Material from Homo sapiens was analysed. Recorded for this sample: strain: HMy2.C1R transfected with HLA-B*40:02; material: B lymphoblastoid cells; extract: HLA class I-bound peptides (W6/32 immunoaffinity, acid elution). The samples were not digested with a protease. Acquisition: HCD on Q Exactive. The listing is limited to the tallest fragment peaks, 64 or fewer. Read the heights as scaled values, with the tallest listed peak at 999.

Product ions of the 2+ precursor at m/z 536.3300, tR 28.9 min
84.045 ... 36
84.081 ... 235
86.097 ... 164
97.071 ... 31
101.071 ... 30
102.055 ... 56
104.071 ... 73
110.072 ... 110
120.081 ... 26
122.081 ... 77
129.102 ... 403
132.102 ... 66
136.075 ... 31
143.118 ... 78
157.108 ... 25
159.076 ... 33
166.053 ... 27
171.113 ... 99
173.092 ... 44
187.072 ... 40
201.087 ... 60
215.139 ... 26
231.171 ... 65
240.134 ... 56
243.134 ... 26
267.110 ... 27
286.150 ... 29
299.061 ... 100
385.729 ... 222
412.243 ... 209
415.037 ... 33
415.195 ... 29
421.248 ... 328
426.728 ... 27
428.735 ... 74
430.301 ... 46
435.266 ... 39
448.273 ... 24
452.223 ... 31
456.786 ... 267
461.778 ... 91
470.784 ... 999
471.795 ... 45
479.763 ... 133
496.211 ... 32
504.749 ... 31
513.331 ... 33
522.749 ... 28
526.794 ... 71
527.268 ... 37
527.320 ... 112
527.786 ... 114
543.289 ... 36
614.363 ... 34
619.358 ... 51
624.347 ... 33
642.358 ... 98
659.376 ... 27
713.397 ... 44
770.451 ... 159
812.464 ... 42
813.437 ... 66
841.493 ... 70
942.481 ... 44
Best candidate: REEKVKAVL
Confidence: 99%
Other candidates: -
Modified residues: none
Share of listed intensity explained: 56%
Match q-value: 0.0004
From protein: Dynein axonemal heavy chain 17 (DNAH17, Q9UFH2)
Location: 4193-4201
Neutral mass: 1070.645 Da
Assigned peaks:
y_1: 132.102
y_2: 231.171
y_4: 430.301
b_2: 286.150
b_3: 415.195
b_4: 543.289
b_5: 642.358
b_6: 770.451
b_6^2: 385.729
b_7: 841.493
b_7^2: 421.248
b_8^2: 470.784
b_5-18: 624.347
b_7-18^2: 412.243
b_8-18^2: 461.778
a_5: 614.363
prec-18^2: 527.320
internal AV-28: 143.118
internal AV: 171.113
imm E-18: 84.045
imm K-17: 84.081
imm L/I: 86.097
imm E: 102.055